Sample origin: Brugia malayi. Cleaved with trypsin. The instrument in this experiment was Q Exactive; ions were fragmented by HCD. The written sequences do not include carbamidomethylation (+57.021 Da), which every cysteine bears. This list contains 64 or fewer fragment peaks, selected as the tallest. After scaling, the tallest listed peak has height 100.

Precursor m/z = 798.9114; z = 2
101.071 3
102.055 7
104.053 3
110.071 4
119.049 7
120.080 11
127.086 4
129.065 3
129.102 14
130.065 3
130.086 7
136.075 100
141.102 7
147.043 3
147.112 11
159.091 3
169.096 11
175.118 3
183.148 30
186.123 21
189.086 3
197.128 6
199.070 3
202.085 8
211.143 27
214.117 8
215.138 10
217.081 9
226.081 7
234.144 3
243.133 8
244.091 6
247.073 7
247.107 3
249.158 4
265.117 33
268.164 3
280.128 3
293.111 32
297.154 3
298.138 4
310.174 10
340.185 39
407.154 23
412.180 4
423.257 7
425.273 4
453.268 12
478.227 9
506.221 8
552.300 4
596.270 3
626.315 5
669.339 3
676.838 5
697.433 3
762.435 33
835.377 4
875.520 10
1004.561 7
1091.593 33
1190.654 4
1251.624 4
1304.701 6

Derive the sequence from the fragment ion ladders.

Taking the precursor at m/z 798.9114 with its charge of 2+, we get a neutral mass of 1595.808 Da.

y ladder (C-terminus first), start = water + proton (19.018):
y1 147.112: +128.094 = K
y2 310.174: +163.062 = Y
y3 423.257: +113.083 = L/I
y4 552.300: +129.043 = E
y6 762.435: +210.135 = a gap that could be L/I + P
y7 875.520: +113.085 = L/I
y8 1004.561: +129.041 = E
y9 1091.593: +87.032 = S
y10 1190.654: +99.061 = V
y11 1304.701: +114.047 = N
MH+ minus the last y ion: 292.11 = a gap that could be E + Y

Reading from the N-terminal end, the b series starts at a proton (1.007):
b2 293.111: +292.104 = a gap that could be E + Y
b3 407.154: +114.043 = N
b4 506.221: +99.067 = V
b(n) 835.377: +329.156 = an unread stretch

That gives (292.104 Da)NVSEL(210.135 Da)ELYK; these steps do not settle the rest. L stands for leucine or isoleucine, which have the same mass.

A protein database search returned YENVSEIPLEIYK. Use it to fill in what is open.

YE accounts for the 292.104 gap (calc. 292.106).
PL accounts for the 210.135 gap (calc. 210.137).
Total: 1595.808 Da calculated, 1595.808 Da from the precursor.

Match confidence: 99%
What each peak is: 102.055: imm E | 129.102: y1-H2O+ | 130.086: y1-NH3+ | 136.075: imm Y | 147.112: y1+ | 183.148: internal-IP-CO | 186.123: internal-NV-CO | 189.086: internal-SE-CO | 199.070: internal-SE-H2O | 211.143: internal-IP | 214.117: internal-NV | 215.138: internal-EI-CO | 217.081: internal-SE | 226.081: internal-EN-H2O | 243.133: internal-EI | 244.091: internal-EN | 265.117: a2+ | 293.111: b2+ | 310.174: y2+ | 340.185: internal-EIP | 407.154: b3+ | 423.257: y3+ | 453.268: internal-EIPL | 478.227: a4+ | 506.221: b4+ | 552.300: y4+ | 762.435: y6+ | 835.377: b7+ | 875.520: y7+ | 1004.561: y8+ | 1091.593: y9+ | 1190.654: y10+ | 1304.701: y11+